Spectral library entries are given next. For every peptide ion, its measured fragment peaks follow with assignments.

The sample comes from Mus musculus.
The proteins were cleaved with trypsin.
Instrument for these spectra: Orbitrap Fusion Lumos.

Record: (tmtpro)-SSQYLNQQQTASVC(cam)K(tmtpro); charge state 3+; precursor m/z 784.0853
124.280	15	?
136.076	44	Y immonium
141.453	13	?
212.105	18	?
230.171	35	?
240.099	17	?
243.111	14	int NQ
305.218	17	whole tag
318.128	14	?
392.248	25	b1+
451.320	47	y1+
607.339	70	b3+
611.350	78	y2+
698.366	13	?
710.429	22	y3+
742.415	20	?
770.399	91	b4+
797.455	41	y4+
798.447	17	?
883.490	41	b5+
884.478	21	?
969.557	13	?
997.527	30	b6+
998.550	16	?
1338.665	21	?
1406.681	15	?
1411.699	59	?
1412.693	100	?
1502.159	15	?
1759.824	16	?
Estimated probability: 99%

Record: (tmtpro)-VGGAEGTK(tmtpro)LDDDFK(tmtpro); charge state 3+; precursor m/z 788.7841
110.072	22	?
120.081	8	F immonium
136.076	11	?
159.092	10	?
173.150	19	?
175.120	15	?
179.170	7	?
230.171	100	?
233.182	17	?
248.193	6	?
276.168	12	?
305.216	70	whole tag
323.223	12	?
376.291	35	a1+
388.291	20	?
404.285	59	b1+
451.322	40	y1+
461.308	16	b2+
518.329	13	b3+
558.276	8	?
559.272	7	?
561.361	7	?
589.367	14	b4+
598.391	48	y2+
654.897	8	b8++
655.387	7	?
713.420	33	y3+
718.405	26	b5+
719.399	6	?
768.941	7	?
775.428	11	b6+
824.480	8	?
828.447	25	y4+
876.479	13	b7+
877.466	7	?
883.985	11	b12++
884.484	18	b12++ iso1
943.476	20	y5+
981.043	8	?
981.535	12	?
1056.569	16	y6+
1058.547	8	?
1068.578	8	?
1096.602	12	?
1102.065	7	?
1102.600	17	?
1104.630	15	?
1105.115	46	?
1105.608	68	?
1133.595	7	?
1153.653	8	?
1267.736	8	?
1380.741	6	?
1381.783	12	?
1382.765	11	?
1415.707	6	?
1420.760	12	?
1421.759	19	?
1422.739	11	?
1491.796	10	?
1497.819	9	?
1611.778	7	?
1612.849	10	?
1806.876	6	?
Estimated probability: 99%